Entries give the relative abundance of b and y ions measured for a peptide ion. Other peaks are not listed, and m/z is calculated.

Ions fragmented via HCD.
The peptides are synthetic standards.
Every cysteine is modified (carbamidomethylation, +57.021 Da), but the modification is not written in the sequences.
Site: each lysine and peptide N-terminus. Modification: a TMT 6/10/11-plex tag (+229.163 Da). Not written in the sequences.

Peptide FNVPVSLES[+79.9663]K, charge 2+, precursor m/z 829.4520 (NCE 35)
(376.276,34) "y1"
(377.239,34) "b1"
(491.282,100) "b2"
(543.274,2) "y2"
(590.350,97) "b3"
(786.471,13) "b5"
(873.503,14) "b6"
(986.587,6) "b7"
(1068.554,5) "y7"
(1115.630,7) "b8"

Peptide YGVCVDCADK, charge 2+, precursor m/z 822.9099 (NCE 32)
(376.276,100) "y1"
(393.234,36) "b1"
(450.255,27) "b2"
(491.303,14) "y2"
(549.323,34) "b3"
(562.340,10) "y3"
(709.354,22) "b4"
(722.370,58) "y4"
(808.422,14) "b5"
(837.397,27) "y5"
(923.449,58) "b6"
(936.466,14) "y6"
(1083.480,8) "b7"
(1096.496,33) "y7"
(1154.517,7) "b8"
(1195.565,7) "y8"
(1252.586,34) "y9"
(1269.544,57) "b9"

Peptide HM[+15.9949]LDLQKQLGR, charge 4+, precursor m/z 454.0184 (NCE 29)
(175.119,5) "y1"
(184.118,10) "b1²⁺"
(232.140,8) "y2"
(257.636,64) "b2²⁺"
(314.178,13) "b3²⁺"
(345.224,8) "y3"
(367.229,69) "b1"
(371.691,74) "b4²⁺"
(396.242,3) "y8³⁺"
(415.774,56) "y5²⁺"
(428.233,5) "b5²⁺"
(447.597,10) "b7³⁺"
(473.283,15) "y4"
(479.803,74) "y6²⁺"
(482.948,5) "y10³⁺"
(492.263,5) "b6²⁺"
(514.265,15) "b2"
(536.345,90) "y7²⁺"
(593.859,100) "y8²⁺"
(650.401,33) "y9²⁺"
(742.376,8) "b4"

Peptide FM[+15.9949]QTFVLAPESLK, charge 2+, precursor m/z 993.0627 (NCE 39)
(376.276,64) "y1"
(377.239,40) "b1"
(489.360,17) "y2"
(524.274,8) "b2"
(576.392,40) "y3"
(652.333,6) "b3"
(705.434,3) "y4"
(753.380,8) "b4"
(802.487,100) "y5"
(873.524,39) "y6"
(900.449,9) "b5"
(986.608,23) "y7"
(999.517,10) "b6"
(1085.677,9) "y8"
(1112.601,7) "b7"
(1183.638,5) "b8"
(1232.745,7) "y9"
(1333.793,3) "y10"
(1461.851,1) "y11"

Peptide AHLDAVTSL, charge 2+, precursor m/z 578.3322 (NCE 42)
(110.071,1) "imm. H"
(132.102,4) "y1"
(219.134,8) "y2"
(301.207,7) "b1"
(333.692,100) "b4²⁺"
(369.211,27) "b5²⁺"
(438.266,26) "b2"
(551.350,3) "b3"
(666.377,19) "b4"
(737.414,9) "b5"
(836.483,1) "b6"

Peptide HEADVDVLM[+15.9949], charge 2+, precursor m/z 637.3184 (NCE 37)
(166.053,37) "y1"
(279.137,17) "y2"
(341.672,19) "b4²⁺"
(367.229,11) "b1"
(391.206,3) "b5²⁺"
(448.719,38) "b6²⁺"
(496.272,13) "b2"
(567.309,6) "b3"
(682.336,37) "b4"
(781.404,8) "b5"
(896.431,100) "b6"
(995.500,17) "b7"
(1108.584,3) "b8"